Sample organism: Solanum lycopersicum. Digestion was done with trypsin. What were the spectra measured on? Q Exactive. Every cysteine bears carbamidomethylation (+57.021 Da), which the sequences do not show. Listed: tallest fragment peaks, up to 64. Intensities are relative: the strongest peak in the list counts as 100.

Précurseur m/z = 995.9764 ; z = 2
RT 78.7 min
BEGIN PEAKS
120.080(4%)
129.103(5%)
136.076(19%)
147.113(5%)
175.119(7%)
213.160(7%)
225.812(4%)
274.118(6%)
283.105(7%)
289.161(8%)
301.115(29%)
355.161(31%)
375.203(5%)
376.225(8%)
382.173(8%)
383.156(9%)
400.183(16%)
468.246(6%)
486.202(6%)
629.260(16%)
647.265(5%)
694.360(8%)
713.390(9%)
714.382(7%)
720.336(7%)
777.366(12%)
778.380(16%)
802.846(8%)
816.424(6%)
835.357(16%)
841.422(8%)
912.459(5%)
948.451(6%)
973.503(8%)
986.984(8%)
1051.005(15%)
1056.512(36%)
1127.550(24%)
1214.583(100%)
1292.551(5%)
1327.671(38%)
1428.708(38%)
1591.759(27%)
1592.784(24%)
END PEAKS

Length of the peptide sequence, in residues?
18 residues long.

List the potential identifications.
QGDVYTISAGSAFYLENR (prob. 99%)

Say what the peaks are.
y11+ (1214.583), y12+ (1327.671), y13+ (1428.708), y9+ (1056.512), b3+ (301.115), y14+ (1591.759), y10+ (1127.550), imm Y (136.076), b4+ (400.183), b7+ (777.366), b4-NH3+ (383.156), y5+ (694.360), p-H2O++ (986.984), y6+ (841.422), b4-H2O+ (382.173), y2+ (289.161), b3-H2O+ (283.105), y1+ (175.119), b6-NH3+ (647.265), y7+ (912.459), imm F (120.080)

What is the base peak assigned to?
At m/z 1214.583 the ion is y11+, which denotes the last 11 residues (SAGSAFYLENR), charge 1+.

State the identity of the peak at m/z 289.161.
mz=289.161; ion=y2+; description=the last 2 residues (NR), charge 1+

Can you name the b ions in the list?
b3, b4 and b7.